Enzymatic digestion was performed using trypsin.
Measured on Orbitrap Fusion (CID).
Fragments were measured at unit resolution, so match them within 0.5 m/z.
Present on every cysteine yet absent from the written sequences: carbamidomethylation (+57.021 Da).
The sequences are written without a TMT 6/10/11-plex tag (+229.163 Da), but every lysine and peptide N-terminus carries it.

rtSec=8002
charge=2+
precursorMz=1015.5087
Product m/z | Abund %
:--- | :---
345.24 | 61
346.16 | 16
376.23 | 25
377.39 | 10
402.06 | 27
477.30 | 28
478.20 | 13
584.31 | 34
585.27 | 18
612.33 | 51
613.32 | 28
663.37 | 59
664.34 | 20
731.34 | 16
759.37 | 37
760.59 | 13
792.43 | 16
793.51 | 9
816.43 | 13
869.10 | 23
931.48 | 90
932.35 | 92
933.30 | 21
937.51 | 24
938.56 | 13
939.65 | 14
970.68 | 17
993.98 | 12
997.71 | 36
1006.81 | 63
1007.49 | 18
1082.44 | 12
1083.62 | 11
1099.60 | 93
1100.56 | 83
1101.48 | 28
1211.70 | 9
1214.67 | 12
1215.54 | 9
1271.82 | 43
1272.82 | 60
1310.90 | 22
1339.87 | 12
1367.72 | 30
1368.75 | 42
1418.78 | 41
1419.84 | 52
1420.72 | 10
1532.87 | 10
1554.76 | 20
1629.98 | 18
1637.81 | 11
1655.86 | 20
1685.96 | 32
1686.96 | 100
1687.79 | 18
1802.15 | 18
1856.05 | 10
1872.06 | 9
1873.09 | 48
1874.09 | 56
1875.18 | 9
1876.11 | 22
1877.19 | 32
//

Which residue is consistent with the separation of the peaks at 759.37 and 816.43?
Spacing 57.06 -> glycine (G), residue mass 57.02.

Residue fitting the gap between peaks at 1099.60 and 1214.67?
The separation is 115.07, consistent with aspartate (D) at residue mass 115.03.

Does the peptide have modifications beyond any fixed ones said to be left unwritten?
No, none to report.

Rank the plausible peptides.
DGPIFGDCFEWTK (prob. 99%)

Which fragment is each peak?
y1 376.23
y2 477.30
y3 663.37
y4 792.43
y5 939.65
y6 1099.60
y7 1214.67
y8 1271.82
y9 1418.78
y12 1685.96
b1 345.24
b2 402.06
b4 612.33
b5 759.37
b6 816.43
b7 931.48
b10 1367.72
a4 584.31
a5 731.34
p-H2O++ 1006.81
y3 iso1 664.34
y4 iso1 793.51
y7 iso1 1215.54

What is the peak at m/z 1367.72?
The peak at m/z 1367.72 is the ion b10, which here means the first 10 residues (DGPIFGDCFE), charge 1+.

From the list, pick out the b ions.
b1, b2, b4, b5, b6, b7 and b10.

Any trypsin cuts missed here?
Zero.

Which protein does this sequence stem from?
CRE-TAG-53 protein (PAPYR_2922, A0ABQ8UND7), residues 428 to 440.